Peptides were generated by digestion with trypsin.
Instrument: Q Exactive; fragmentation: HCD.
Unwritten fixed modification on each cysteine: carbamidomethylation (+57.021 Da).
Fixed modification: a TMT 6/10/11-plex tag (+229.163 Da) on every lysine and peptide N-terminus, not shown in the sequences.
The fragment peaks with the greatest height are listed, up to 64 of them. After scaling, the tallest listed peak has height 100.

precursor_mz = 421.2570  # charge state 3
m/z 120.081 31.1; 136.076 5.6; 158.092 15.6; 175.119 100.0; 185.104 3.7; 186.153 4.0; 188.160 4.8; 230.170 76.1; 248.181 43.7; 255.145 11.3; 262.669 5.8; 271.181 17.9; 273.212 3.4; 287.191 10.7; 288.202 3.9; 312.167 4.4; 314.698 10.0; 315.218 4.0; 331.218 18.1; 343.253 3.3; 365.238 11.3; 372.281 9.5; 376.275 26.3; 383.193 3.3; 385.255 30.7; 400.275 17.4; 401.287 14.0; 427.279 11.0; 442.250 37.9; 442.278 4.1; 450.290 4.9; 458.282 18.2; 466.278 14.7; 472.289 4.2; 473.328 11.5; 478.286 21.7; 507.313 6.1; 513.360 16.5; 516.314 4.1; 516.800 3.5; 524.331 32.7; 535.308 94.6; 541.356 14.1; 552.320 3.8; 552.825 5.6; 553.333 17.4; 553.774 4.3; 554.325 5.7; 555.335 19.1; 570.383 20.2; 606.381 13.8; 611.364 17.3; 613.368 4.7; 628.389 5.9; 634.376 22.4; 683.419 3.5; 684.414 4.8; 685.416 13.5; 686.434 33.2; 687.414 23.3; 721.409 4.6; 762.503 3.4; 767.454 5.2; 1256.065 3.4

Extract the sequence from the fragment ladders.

With a charge of 3+, the precursor at m/z 421.2570 amounts to 1260.749 Da as a neutral molecule.

y series, C-terminal end first, starting from the mass of water plus a proton (19.018):
y1 175.119: +156.101 = R
y? 541.356: +366.237 = a stretch of undetermined residues
y? 628.389: +87.033 = S
From the final y ion to the whole peptide (MH+): 633.37 = a stretch of undetermined residues

Series: b; read from: N-terminus; start: a proton (1.007):
b1 331.218: +330.211 = T with the terminal +229.16
b2 478.286: +147.068 = F
b3 535.308: +57.022 = G
b4 634.376: +99.068 = V
b5 721.409: +87.033 = S

These steps get as far as TFGVS<gap 366.237>R, leaving the gaps open.

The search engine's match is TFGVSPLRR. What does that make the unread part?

PLR accounts for the 366.237 gap (calc. 366.238).
The whole peptide comes to 1260.751 Da, against 1260.749 measured.

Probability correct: 0.99
Peak labels: y1 175.119, b3 535.308, intact tag 230.170, y4-17 524.331, imm F 120.081, b4 634.376, b2 478.286, b1 331.218, y4(2+) 271.181, y5-17 611.364, y1-17 158.092, y8(2+) 466.278, y4 541.356, a4 606.381, y3-17 427.279, y5(2+) 314.698, a3 507.313, y5 628.389, y4-17(2+) 262.669, y7-17 767.454, a2 450.290, b5 721.409